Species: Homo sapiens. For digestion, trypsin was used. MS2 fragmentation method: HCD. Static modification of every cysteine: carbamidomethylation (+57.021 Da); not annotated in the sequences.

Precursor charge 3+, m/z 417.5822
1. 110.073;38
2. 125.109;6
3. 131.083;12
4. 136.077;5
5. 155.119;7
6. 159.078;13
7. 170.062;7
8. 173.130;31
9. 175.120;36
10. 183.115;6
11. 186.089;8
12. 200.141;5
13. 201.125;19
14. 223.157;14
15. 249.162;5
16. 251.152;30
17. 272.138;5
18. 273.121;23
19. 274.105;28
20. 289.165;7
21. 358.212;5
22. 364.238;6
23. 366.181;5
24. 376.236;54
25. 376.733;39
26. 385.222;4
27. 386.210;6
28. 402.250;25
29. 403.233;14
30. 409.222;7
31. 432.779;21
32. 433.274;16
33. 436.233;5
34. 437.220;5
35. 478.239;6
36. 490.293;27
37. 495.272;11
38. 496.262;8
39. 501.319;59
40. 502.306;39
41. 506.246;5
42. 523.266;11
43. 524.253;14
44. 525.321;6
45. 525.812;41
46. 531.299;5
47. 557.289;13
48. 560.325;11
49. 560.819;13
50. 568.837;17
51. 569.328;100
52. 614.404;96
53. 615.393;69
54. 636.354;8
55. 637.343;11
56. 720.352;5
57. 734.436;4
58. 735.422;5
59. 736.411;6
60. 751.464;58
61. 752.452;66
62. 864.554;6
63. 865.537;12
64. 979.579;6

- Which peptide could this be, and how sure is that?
  LSAN[+0.9840]LHLVLNR, highly likely

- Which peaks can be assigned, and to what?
  - 110.073: immonium H
- 131.083: SA-CO internal
- 159.078: SA internal
- 173.130: a2
- 175.120: y1
- 183.115: b2-H2O
- 201.125: b2
- 223.157: LH-CO internal
- 251.152: LH internal
- 272.138: y2-NH3
- 274.105: SAN[+0.9840] internal
- 289.165: y2
- 364.238: LHL internal
- 366.181: N[+0.9840]LH internal
- 376.236: y6²⁺
- 385.222: y3-NH3
- 402.250: y3
- 432.779: y7²⁺
- 437.220: AN[+0.9840]LH internal
- 490.293: y8²⁺
- 501.319: y4
- 525.812: y9²⁺
- 560.325: y10-H2O²⁺
- 560.819: y10-NH3²⁺
- 569.328: y10²⁺
- 614.404: y5
- 637.343: b6
- 734.436: y6-NH3
- 751.464: y6
- 864.554: y7
- 979.579: y8

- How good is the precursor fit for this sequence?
  Expected m/z 417.5787; deviation +8.4 ppm.

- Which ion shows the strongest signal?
  The ion y10²⁺ accounts for m/z 569.328: the last 10 residues (SANLHLVLNR), charge 2+.